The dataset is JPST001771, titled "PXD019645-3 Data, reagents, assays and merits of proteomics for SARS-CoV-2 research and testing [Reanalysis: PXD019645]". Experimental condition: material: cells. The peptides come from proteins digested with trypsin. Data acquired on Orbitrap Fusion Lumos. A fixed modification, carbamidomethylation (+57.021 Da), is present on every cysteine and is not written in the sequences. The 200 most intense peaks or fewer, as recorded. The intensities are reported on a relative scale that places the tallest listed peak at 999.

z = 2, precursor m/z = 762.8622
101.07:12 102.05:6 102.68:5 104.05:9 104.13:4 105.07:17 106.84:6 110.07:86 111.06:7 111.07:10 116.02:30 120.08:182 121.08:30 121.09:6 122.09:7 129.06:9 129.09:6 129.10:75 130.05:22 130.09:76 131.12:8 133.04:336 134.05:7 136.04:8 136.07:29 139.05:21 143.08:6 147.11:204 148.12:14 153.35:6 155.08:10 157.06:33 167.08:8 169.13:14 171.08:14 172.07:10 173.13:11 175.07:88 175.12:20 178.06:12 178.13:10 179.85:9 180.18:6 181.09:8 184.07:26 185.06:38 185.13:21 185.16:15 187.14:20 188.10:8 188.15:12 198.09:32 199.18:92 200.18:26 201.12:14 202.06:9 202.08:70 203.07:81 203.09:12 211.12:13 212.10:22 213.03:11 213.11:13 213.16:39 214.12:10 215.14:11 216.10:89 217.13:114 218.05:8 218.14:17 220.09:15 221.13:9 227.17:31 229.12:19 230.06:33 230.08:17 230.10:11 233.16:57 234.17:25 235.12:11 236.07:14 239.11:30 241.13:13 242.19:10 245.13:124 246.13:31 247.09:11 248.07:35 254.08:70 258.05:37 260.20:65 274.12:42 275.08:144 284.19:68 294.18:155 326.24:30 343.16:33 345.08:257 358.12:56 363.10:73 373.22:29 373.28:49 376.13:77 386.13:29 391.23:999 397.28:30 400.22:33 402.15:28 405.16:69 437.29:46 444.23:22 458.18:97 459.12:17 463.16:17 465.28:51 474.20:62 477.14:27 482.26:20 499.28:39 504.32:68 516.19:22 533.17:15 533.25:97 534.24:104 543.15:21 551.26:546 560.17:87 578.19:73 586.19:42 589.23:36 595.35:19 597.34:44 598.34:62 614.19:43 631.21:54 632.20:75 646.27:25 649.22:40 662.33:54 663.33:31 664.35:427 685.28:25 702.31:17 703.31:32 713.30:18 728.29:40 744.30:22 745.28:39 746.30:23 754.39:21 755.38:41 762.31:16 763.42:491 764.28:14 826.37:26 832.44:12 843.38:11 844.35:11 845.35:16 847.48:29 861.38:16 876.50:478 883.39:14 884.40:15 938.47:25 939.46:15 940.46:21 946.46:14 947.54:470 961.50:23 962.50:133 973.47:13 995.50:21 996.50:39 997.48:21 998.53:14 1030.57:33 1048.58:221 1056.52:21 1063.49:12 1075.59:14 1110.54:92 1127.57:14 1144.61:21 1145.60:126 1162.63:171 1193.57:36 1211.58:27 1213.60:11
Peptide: DSCNTALVLCPFK
Confidence: 99%
Elemental formula: C65H105N17O21S2 | Matched intensity: 64% | Bond coverage: 10 of 12 | Neutral mass: 1523.710 Da | Order not shown by the fragments: D1-S2, L7-V8
Peak identities:
- immonium F, 120.08
- immonium F iso1, 121.08
- immonium F iso2, 122.09
- y1-H2O, 129.10
- y1-NH3, 130.09
- immonium C(cam), 133.04
- immonium C(cam) iso1, 134.05
- y1, 147.11
- y1 iso1, 148.12
- a2, 175.07
- b2-H2O, 185.06
- int(AL), 185.13
- int(LV-CO), 185.16
- int(NT-CO), 188.10
- int(NT-H2O), 198.09
- b2, 203.07
- int(LV), 213.16
- int(NT), 216.10
- int(PF-CO), 217.13
- int(PF-CO) iso1, 218.14
- int(SC-H2O), 230.06
- int(PF), 245.13
- int(PF) iso1, 246.13
- int(CN-CO), 247.09
- int(SC), 248.07
- int(LC), 274.12
- int(CN), 275.08
- int(ALV), 284.19
- y2, 294.18
- int(LVL), 326.24
- b3-H2O, 345.08
- int(CNT-H2O), 358.12
- b3, 363.10
- y3-H2O, 373.22
- int(CNT), 376.13
- y3, 391.23
- int(ALVL), 397.28
- int(NTAL), 400.22
- int(CPF), 405.16
- int(SCNT), 463.16
- b4, 477.14
- y4-H2O, 533.25
- y4-NH3, 534.24
- y4, 551.26
- b5, 578.19
- b6-H2O, 631.21
- b6-NH3, 632.20
- b6, 649.22
- y5, 664.35
- b7-H2O, 744.30
- b7-NH3, 745.28
- b8-NH3, 844.35
- b8, 861.38
- y7, 876.50
- y8, 947.54
- y9-H2O, 1030.57
- y9, 1048.58
- y10-H2O, 1144.61
- y10-NH3, 1145.60
- y10, 1162.63